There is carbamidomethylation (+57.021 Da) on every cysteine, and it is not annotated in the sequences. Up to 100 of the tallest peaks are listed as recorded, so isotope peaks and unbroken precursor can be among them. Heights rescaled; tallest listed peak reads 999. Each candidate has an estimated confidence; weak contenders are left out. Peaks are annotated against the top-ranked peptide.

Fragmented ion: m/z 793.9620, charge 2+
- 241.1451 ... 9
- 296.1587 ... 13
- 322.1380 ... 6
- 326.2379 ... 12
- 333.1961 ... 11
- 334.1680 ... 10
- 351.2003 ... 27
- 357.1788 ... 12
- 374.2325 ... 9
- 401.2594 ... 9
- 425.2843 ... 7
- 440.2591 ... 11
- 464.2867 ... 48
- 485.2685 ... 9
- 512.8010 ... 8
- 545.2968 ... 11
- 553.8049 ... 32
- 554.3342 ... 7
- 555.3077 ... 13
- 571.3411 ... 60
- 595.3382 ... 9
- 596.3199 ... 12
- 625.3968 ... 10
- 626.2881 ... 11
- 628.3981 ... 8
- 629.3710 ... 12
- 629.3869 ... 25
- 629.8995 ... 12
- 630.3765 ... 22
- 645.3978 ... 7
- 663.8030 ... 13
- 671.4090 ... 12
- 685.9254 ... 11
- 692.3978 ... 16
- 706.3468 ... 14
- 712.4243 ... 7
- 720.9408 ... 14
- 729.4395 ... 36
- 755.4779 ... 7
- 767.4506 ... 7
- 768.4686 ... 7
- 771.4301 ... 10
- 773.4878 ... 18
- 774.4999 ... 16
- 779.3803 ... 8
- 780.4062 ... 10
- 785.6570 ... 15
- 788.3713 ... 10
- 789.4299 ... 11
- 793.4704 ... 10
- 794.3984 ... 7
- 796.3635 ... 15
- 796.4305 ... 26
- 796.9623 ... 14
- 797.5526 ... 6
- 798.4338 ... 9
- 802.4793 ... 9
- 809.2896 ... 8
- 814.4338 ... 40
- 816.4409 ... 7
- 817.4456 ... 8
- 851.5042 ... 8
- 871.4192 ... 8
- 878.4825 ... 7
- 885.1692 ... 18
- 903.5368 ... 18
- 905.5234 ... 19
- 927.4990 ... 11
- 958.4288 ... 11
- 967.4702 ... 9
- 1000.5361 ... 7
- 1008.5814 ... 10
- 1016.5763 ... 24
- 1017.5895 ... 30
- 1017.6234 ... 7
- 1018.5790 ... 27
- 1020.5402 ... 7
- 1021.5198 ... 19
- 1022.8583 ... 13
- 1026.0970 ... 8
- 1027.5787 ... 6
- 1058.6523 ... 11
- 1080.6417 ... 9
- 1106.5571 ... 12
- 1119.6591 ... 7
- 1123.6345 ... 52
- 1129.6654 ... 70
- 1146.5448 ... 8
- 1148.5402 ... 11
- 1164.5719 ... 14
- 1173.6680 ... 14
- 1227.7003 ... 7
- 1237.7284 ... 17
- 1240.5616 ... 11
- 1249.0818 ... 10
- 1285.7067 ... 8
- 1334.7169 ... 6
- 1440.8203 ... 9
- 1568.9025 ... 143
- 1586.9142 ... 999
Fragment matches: 351.2003: y(3) +FGK; 464.2867: y(4) +I; 773.4878: y(7) +PLV; 1016.5763: y(9) +NE; 1129.6654: y(10) +L; 629.3869: y(11)²⁺ +K; 685.9254: y(12)²⁺ +L; 729.4395: y(13)²⁺ +S; 571.3411: b(5); 814.4338: b(7) +NE; 1123.6345: b(10) +PLV; 692.3978: b(12)²⁺ +IF; 1440.8203: b(13) +G; 720.9408: y(13)-NH3²⁺; 440.2591: b(4)-H2O; 796.4305: b(7)-H2O; 553.8049: b(10)-NH3²⁺; 1586.9142: parent; 357.1788: int(LNE); 485.2685: int(KLNE)
Rank 1: ESLKLNEPLVIFGK
P(correct): 0.99
Modifications: none
Formula: C74H123N17O21
Theoretical neutral mass: 1585.9079 Da
Matched intensity: 61%
Observed mass: 1585.909 Da
Stretches of unproven order: N6-E7, P8-V10

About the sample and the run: The sample under study is from Flavobacterium johnsoniae. Sample details: medium: CYE medium. Enzymatic digestion was performed using trypsin. MS/MS acquired on timsTOF Pro.